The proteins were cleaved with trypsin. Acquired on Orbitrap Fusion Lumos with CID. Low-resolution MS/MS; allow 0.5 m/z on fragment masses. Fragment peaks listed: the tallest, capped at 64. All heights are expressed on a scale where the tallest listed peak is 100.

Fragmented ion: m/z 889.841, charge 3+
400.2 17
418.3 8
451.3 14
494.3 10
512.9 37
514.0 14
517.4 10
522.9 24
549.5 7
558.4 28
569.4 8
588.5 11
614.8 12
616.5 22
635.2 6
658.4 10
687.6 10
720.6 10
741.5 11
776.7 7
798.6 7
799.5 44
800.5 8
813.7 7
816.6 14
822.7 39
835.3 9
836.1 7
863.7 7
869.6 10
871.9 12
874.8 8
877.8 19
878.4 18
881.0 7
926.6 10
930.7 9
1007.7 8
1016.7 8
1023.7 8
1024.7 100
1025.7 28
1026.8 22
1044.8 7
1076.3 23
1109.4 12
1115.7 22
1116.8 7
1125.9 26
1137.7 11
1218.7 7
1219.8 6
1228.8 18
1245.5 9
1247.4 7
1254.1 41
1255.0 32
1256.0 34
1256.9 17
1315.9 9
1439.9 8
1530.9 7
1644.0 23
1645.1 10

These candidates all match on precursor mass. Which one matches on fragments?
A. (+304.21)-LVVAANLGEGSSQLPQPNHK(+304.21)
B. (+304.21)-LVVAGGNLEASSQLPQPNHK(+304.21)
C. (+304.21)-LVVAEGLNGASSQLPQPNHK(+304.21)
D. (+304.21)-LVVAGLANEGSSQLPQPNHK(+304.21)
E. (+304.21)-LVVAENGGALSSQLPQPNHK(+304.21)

(+304.21)-LVVAENGGALSSQLPQPNHK(+304.21) (E). Counting the matched b and y ions gives 23 for A, 22 for B, 24 for C, 23 for D and 29 for E.

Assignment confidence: very strong
Fragment ions: [(418.3, "b1"), (451.3, "y1"), (494.3, "b7 2+"), (512.9, "y6 2+"), (517.4, "b2"), (522.9, "b8 2+"), (558.4, "b9 2+"), (569.4, "y7 2+"), (588.5, "y2"), (614.8, "b10 2+"), (616.5, "b3"), (658.4, "b11 2+"), (687.6, "b4"), (720.6, "y10 2+"), (798.6, "b5-H2O"), (799.5, "y4"), (800.5, "y4 iso1"), (813.7, "b14-H2O 2+"), (816.6, "b5"), (822.7, "b14 2+"), (869.6, "y14 2+"), (926.6, "y15 2+"), (930.7, "b6"), (1007.7, "y6-NH3"), (1016.7, "a8"), (1024.7, "y6"), (1025.7, "y6 iso1"), (1044.8, "b8"), (1076.3, "y18 2+"), (1109.4, "b19 2+"), (1115.7, "b9"), (1125.9, "y19 2+"), (1137.7, "y7"), (1228.8, "b10"), (1315.9, "b11"), (1439.9, "y10"), (1530.9, "b13"), (1644.0, "b14"), (1645.1, "b14 iso1")]